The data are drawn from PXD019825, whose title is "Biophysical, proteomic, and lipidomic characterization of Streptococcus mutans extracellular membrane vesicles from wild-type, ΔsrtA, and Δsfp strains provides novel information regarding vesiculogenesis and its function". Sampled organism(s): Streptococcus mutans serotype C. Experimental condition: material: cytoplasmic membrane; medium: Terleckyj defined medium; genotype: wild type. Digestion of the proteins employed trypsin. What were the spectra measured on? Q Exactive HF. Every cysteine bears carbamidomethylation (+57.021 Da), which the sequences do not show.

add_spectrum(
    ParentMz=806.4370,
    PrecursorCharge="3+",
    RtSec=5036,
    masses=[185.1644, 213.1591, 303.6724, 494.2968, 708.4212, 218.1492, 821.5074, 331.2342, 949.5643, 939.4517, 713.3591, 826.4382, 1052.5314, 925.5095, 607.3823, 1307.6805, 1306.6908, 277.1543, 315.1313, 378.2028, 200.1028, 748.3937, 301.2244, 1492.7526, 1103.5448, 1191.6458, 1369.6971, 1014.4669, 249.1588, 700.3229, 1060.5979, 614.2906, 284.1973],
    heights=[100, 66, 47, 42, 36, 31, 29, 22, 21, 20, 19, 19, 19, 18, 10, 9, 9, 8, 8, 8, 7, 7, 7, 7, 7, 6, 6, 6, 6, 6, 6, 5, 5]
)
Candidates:
- VLAQDGKNVWDNQQITIYLAK - 90%
Modifications: none
Calculated mass: 2416.2751 Da
Error: +5.8 ppm
Share of listed intensity explained: 74%
Cleavages seen: 12 of 20
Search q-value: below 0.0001
Assigned peaks: a2 185.1644, int AQ 200.1028, b2 213.1591, y2 218.1492, int IY-CO 249.1588, int IY 277.1543, b3 284.1973, int AQD 315.1313, y3 331.2342, int TIY 378.2028, y4 494.2968, y5 607.3823, y6 708.4212, y7 821.5074, b8 826.4382, b9 925.5095, y8 949.5643, y9-NH3 1060.5979, y11 1306.6908, y12 1492.7526